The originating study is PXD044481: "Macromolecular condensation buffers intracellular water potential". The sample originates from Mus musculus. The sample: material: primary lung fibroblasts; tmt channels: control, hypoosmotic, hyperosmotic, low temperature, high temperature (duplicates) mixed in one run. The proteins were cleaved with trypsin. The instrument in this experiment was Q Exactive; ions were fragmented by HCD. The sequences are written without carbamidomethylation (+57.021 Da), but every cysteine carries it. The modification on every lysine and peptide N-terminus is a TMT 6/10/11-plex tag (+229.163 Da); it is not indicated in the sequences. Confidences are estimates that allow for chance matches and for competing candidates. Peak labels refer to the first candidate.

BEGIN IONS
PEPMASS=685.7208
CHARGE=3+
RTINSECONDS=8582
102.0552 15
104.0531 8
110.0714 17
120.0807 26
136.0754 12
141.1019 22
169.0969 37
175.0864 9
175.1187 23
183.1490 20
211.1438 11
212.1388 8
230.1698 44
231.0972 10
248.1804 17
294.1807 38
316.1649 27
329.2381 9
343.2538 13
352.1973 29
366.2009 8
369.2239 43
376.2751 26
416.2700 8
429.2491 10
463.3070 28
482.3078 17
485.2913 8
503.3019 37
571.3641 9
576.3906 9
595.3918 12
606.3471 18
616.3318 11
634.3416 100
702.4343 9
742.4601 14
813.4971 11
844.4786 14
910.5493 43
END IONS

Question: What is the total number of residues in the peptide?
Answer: 17 residues long.

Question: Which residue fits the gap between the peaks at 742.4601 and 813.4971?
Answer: The residue mass of alanine (A) is 71.0371, which matches the gap of 71.0370.

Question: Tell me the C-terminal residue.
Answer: It is arginine (R).

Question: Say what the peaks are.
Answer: y1 (175.1187), y3 (369.2239), y4 (482.3078), y5 (595.3918), y6 (742.4601), y7 (813.4971), y8 (910.5493), y11^2 (606.3471), b1 (329.2381), b2 (416.2700), b3 (503.3019), b4 (634.3416), b6 (844.4786), y3-NH3 (352.1973), b3-H2O (485.2913), b4-H2O (616.3318), int. AP-CO (141.1019), int. AP (169.0969), int. PL-CO (183.1490), int. PL (211.1438), int. TE (231.0972), int. PAF (316.1649), int. PAFI (429.2491), Imm-E (102.0552), Imm-M (104.0531), Imm-F (120.0807), intact tag (230.1698)

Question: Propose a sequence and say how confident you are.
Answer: VSSMPLTEAPAFILPPR (0.99)

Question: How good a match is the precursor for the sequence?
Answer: The m/z should be 685.7219 in theory, so the error is -1.5 ppm.

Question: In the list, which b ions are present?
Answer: b1, b2, b3, b4 and b6.

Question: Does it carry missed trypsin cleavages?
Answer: The peptide contains none.

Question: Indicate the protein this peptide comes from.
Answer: Myosin light chain kinase, smooth muscle (Mylk, Q6PDN3), residues 24 to 40.